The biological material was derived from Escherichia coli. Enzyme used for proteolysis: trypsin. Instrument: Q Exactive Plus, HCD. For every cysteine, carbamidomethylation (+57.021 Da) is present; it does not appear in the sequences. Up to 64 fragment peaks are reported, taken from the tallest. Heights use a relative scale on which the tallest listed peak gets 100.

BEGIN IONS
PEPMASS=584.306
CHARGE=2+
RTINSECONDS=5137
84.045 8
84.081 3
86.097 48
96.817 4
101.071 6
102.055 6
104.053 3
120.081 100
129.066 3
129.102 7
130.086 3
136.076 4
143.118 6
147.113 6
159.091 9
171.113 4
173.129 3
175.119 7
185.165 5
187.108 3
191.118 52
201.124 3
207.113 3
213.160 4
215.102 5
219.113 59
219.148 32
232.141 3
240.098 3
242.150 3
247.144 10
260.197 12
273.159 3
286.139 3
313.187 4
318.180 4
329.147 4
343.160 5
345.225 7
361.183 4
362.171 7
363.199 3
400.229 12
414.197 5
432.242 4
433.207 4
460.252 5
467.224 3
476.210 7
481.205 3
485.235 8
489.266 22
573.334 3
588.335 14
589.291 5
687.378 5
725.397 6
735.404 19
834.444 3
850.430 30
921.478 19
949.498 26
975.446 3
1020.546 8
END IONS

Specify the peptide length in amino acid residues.
11 residues long.

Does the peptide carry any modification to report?
No modifications to list.

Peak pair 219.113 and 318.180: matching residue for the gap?
The gap amounts to 99.067; the matching residue is valine (V) at residue mass 99.068.

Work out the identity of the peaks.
{"147.113": "y_1 +K", "260.197": "y_2 +L", "432.242": "y_4 +GD", "489.266": "y_5 +G", "588.335": "y_6 +V", "735.404": "y_7 +F", "850.430": "y_8 +D", "949.498": "y_9 +V", "219.113": "b_2 +FA", "318.180": "b_3 +V", "433.207": "b_4 +D", "129.102": "y_1-H2O", "130.086": "y_1-NH3", "191.118": "a_2", "143.118": "internal AV-CO", "171.113": "internal AV", "187.108": "internal VD-CO", "215.102": "internal VD", "219.148": "internal FV-CO", "247.144": "internal FV", "286.139": "internal AVD", "329.147": "internal VGGD", "343.160": "internal GGDL", "362.171": "internal VDF", "84.081": "K-NH3 immonium", "86.097": "L/I immonium", "120.081": "F immonium"}

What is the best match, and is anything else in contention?
1. FAVDFVGGDLK 99%